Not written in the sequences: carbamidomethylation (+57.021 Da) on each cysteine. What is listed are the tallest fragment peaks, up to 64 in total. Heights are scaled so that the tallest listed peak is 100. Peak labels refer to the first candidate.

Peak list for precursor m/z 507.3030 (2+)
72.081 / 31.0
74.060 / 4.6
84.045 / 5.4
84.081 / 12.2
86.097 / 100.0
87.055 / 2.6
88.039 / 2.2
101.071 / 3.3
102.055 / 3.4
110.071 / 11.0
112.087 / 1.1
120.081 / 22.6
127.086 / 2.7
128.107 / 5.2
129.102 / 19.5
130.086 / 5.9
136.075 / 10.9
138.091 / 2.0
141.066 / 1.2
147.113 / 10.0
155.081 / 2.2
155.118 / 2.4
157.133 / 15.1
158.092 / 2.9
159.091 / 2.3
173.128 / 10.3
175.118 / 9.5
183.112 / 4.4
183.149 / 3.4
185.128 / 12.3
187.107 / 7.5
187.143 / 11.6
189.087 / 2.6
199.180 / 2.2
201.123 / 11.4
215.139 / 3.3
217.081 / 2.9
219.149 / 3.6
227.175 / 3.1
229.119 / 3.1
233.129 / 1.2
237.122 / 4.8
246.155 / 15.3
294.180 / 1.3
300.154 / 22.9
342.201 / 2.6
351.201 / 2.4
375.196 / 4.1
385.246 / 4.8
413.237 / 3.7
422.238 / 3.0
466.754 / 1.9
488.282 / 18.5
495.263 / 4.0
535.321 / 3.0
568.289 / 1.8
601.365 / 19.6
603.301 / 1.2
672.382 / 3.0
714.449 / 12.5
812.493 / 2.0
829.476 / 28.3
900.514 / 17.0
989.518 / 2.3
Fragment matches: 84.045 E-H2O immonium, 86.097 L/I immonium, 88.039 D immonium, 102.055 E immonium, 112.087 R-NH3 immonium, 157.133 a(2), 158.092 y(1)-NH3, 175.118 y(1), 185.128 b(2), 199.180 internal-LI-CO, 201.123 internal-DL-CO, 227.175 internal-LI, 229.119 internal-DL, 246.155 y(2), 300.154 b(3), 342.201 internal-DLI, 375.196 y(3), 385.246 a(4), 413.237 b(4), 488.282 y(4), 601.365 y(5), 714.449 y(6), 829.476 y(7), 900.514 y(8)
Suggested sequence: IADLIIEAR (confidence 99%)
Theoretical neutral mass: 1012.5917 Da
Mass error: -0.2 ppm
Share of listed intensity explained: 58%
Bonds covered: 8 of 8
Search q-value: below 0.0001
Neutral mass: 1012.591 Da
Order not fixed by the main ion series: none

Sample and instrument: Sample origin: Mytilus edulis. Sample conditions: material: digestive gland mitochondria; extract: phosphoprotein enrichment; treatment: hypoxia-reoxygenation (10 min anoxia, 15 min reoxygenation). Proteins were proteolysed with trypsin. Instrument for these spectra: Q Exactive.